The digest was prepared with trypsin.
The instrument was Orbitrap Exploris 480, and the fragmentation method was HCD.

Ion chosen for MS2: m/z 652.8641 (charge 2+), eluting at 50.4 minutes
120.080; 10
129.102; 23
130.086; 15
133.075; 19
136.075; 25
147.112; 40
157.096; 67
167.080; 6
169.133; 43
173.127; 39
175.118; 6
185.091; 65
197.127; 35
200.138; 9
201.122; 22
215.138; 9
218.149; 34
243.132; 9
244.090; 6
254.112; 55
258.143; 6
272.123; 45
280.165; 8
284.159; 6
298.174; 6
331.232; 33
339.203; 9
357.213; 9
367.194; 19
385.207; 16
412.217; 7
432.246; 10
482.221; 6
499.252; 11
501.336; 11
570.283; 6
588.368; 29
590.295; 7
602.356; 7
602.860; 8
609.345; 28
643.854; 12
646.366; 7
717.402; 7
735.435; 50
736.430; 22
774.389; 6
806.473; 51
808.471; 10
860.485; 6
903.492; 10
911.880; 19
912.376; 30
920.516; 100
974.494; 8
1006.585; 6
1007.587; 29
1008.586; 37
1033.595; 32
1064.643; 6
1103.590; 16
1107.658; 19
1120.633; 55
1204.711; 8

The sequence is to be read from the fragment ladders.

The precursor, m/z 652.8641 with charge state 2+, has neutral mass 1303.714 Da.

y-ion ladder, read starting at the C-terminus, from H2O plus a proton (19.018):
y1 147.112: +128.094 = K
y2 218.149: +71.037 = A
y3 331.232: +113.083 = L/I
y5 501.336: +170.104 = perhaps A + V, or G + L/I (order unknown)
y6 588.368: +87.032 = S
y7 735.435: +147.067 = F
y8 806.473: +71.038 = A
y9 920.516: +114.043 = N
y10 1033.595: +113.079 = L/I
y11 1120.633: +87.038 = S
MH+ - last y ion: 184.09 = perhaps P + S (order unknown)

b series read N-terminus first; origin at a proton (1.007):
b2 185.091: +184.084 = perhaps P + S (order unknown)
b3 272.123: +87.032 = S
b4 385.207: +113.084 = L/I
b5 499.252: +114.045 = N
b6 570.283: +71.031 = A
b 974.494: +404.211 = a gap (residues unknown)
(MH+ - H2O) less the final b ion: 312.22 = possibly R + R

These steps get as far as {184.084}SLNAFS{170.104}LAK, leaving the gaps open. L is written for L/I.

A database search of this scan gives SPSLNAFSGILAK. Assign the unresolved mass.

SP weighs 184.085, for the gap of 184.084.
GI weighs 170.106, for the gap of 170.104.
Calculated mass 1303.714 Da; observed 1303.714 Da.

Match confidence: almost certain
Identified fragments: y1 147.112; y2 218.149; y3 331.232; y5 501.336; y6 588.368; y7 735.435; y8 806.473; y9 920.516; y10 1033.595; y11 1120.633; y12^2+ 609.345; b2 185.091; b3 272.123; b4 385.207; b5 499.252; b6 570.283; b10 974.494; y1-H2O 129.102; y1-NH3 130.086; y2-H2O 200.138; y2-NH3 201.122; y9-NH3 903.492; b2-H2O 167.080; b3-H2O 254.112; b4-H2O 367.194; b5-NH3 482.221; a2 157.096; a4 357.213; p-H2O^2+ 643.854; internal-SGI 258.143; internal-PSL-H2O 280.165; internal-PSL 298.174; internal-PSLN 412.217; imm(F) 120.080